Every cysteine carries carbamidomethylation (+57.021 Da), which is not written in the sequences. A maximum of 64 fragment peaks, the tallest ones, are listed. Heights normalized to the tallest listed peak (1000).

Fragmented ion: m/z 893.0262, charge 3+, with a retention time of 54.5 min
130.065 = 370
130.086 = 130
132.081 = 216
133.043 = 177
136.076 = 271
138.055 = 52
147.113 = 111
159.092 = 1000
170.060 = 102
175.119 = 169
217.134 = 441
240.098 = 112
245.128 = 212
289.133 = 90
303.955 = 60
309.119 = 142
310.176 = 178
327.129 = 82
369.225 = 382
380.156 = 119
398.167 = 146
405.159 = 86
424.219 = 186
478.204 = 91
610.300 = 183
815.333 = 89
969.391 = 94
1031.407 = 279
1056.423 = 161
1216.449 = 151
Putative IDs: {"(pyro)-QQSACKETDWPFCSDEDWNYK": "99%"}
PTMs: cyclisation to pyroglutamate on the N-terminus; Molecular formula: C116H157N29O41S2; Theoretical neutral mass: 2676.0533 Da; Share of listed intensity explained: 75%; Backbone bonds with an ion: 12 of 20; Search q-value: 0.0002; Protein match: Fibrinogen alpha chain (FGA, A0A3Q2HTG2); Precursor neutral mass: 2676.057 Da; Residues the ladder does not order: Q1-Q2, C5-E7, T8-D9, W10-F12, D15-D17
Peak identities: 147.11 [y1]; 310.18 [y2]; 424.22 [y3]; 610.30 [y4]; 969.39 [y7]; 1056.42 [y8]; 1216.45 [y9]; 240.10 [b2]; 327.13 [b3]; 398.17 [b4]; 815.33 [b7]; 1031.41 [b9]; 130.09 [y1-NH3]; 309.12 [b3-H2O]; 380.16 [b4-H2O]; 217.13 [int PF-CO]; 245.13 [int PF]; 289.13 [int CK]; 405.16 [int PFC]; 133.04 [immonium C(cam)]; 136.08 [immonium Y]; 159.09 [immonium W]

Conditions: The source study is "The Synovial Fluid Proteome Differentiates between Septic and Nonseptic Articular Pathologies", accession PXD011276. The origin of the sample is Equus caballus. Synovial fluid treated with hyaluronidase, low-abundance proteins enriched with ProteoMiner beads, on-bead trypsin digestion with RapiGest; nano-LC C18 2 h gradient, Q Exactive HF positive DDA top12 HCD; Progenesis QI label-free quantification. Cleaved with trypsin.